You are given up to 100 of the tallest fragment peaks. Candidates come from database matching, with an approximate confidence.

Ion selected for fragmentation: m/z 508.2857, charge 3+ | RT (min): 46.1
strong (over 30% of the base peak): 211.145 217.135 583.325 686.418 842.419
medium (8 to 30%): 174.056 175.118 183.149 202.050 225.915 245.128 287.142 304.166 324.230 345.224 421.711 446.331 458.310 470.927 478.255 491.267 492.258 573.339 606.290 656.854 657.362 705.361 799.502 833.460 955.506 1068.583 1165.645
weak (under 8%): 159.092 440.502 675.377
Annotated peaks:
ion	m/z
imm(W)	159.092
a2	183.149
b2	211.145
PF-28 internal	217.135
PF internal	245.128
PLL internal	324.230
y7^2+	421.711
y8^2+	478.255
y4	491.267
y10^2+	583.325
y5	606.290
y11^2+	656.854
y11^2+ M+1	657.362
y6	705.361
y7	842.419
y8	955.506
y9	1068.583
y10	1165.645
Leading candidate: LPFPLLHVDTGWK
Match confidence: secure, 99%
Modified residues: none
Calculated mass: 1521.8344 Da

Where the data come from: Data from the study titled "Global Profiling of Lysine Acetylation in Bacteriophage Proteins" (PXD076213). Peptides were produced with trypsin as the protease. Mass spectrometer Q Exactive HF, fragmentation HCD.